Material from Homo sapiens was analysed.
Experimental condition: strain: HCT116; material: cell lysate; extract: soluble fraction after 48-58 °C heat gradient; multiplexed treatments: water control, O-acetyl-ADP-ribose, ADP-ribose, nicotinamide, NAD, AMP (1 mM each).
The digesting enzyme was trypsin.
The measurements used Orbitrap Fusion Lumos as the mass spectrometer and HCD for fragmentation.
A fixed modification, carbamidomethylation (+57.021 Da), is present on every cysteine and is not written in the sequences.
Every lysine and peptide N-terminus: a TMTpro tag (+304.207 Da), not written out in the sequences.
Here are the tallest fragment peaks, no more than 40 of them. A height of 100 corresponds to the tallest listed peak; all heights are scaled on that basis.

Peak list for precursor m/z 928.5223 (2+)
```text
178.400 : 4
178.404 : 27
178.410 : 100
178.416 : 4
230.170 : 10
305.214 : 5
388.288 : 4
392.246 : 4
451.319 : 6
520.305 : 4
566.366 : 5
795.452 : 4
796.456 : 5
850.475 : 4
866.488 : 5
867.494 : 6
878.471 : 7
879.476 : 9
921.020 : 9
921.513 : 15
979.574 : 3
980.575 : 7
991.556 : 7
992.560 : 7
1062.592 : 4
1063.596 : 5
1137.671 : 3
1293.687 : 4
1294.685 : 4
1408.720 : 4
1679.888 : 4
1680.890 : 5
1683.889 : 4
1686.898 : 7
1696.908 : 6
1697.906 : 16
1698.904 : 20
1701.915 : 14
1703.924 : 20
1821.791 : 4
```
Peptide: SQSNGVLATENK, 0.90
Elemental formula: C66[13C]14H136N18[15N]4O27; Bond coverage: 6 of 11; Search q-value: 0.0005; Source protein: Lysine-specific demethylase 3B (KDM3B, Q7LBC6); Position in protein: 490-501; Taxon: Homo sapiens; Precursor neutral mass: 1855.030 Da
What each peak is:
305.21 → cleaved tag
392.25 → b1
451.32 → y1
520.31 → b2
795.45 → y4
866.49 → y5
867.49 → y5+i
979.57 → y6